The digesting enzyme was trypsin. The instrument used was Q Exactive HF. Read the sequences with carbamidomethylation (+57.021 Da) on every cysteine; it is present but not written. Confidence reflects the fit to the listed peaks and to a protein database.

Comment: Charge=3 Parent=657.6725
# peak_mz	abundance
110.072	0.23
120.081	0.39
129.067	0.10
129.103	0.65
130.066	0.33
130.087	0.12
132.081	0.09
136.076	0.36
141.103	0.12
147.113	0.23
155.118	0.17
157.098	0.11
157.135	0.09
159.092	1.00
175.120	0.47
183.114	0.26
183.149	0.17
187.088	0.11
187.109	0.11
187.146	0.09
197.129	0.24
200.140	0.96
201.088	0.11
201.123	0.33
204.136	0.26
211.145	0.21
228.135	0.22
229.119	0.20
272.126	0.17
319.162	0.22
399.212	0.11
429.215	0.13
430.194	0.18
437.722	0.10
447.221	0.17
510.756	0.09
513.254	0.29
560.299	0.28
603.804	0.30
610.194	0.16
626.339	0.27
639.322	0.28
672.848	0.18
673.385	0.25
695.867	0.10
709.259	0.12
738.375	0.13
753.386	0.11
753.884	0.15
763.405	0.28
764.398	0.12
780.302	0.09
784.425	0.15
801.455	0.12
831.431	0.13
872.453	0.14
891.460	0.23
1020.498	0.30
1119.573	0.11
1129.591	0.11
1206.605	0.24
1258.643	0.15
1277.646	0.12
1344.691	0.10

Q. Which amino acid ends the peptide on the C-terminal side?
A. K = lysine.

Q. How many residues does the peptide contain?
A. The peptide is 17 residues long.

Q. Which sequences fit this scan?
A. NLGNWKEEAQQLLQN(+0.98)GK - 99%

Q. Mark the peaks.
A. {"129.10": "y(1)-H2O", "130.09": "y(1)-NH3", "147.11": "y(1)", "159.09": "W immonium", "187.11": "y(2)-NH3", "200.14": "a(2)", "204.14": "y(2)", "228.14": "b(2)", "319.16": "y(3)", "430.19": "y(4)-NH3", "447.22": "y(4)", "560.30": "y(5)", "673.39": "y(6)", "753.88": "b(13)-H2O^2+", "784.43": "y(7)-NH3", "801.46": "y(7)", "872.45": "y(15)^2+", "1129.59": "y(10)", "1258.64": "y(11)"}